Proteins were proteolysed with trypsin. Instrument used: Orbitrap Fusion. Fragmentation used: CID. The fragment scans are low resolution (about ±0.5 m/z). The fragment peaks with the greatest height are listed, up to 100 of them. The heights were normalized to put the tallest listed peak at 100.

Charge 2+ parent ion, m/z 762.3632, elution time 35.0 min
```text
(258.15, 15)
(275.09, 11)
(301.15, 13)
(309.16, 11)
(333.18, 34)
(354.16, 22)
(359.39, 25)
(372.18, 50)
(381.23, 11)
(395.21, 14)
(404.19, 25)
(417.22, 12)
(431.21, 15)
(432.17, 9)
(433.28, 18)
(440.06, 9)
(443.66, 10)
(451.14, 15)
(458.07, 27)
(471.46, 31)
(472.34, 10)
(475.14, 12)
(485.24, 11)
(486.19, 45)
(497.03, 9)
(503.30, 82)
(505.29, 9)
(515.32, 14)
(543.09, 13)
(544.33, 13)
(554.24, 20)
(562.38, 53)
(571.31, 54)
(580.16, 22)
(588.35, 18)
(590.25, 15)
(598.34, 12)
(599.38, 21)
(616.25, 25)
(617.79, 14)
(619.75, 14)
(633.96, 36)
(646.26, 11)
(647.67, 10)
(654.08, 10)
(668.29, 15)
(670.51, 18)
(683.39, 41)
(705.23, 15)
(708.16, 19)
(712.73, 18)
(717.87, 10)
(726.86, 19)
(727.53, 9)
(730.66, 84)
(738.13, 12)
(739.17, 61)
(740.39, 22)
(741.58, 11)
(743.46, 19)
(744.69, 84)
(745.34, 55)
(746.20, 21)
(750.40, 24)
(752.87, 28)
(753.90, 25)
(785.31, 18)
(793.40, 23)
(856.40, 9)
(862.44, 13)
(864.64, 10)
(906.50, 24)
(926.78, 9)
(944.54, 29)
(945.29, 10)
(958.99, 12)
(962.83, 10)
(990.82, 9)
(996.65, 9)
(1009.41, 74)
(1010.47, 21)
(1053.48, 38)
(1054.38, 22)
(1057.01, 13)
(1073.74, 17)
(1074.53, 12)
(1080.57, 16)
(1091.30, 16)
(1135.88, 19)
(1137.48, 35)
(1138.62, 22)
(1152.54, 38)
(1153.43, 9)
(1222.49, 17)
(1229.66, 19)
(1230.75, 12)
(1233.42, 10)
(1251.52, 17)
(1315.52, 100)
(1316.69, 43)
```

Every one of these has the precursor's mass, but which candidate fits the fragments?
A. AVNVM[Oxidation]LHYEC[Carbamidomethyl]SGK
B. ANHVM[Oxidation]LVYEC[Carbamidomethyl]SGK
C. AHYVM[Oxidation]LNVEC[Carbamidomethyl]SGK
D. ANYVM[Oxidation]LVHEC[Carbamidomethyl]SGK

The answer is C.

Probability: 99%
Peak identities:
b(3)-18 354.16
b(3) 372.18
y(4) 451.14
y(5) 580.16
a(5) 590.25
y(12)^2 726.86
y(7) 793.40
y(8) 906.50
b(8) 944.54
y(9) 1053.48
y(9) iso1 1054.38
y(10) 1152.54
y(10) iso1 1153.43
y(11) 1315.52
y(11) iso1 1316.69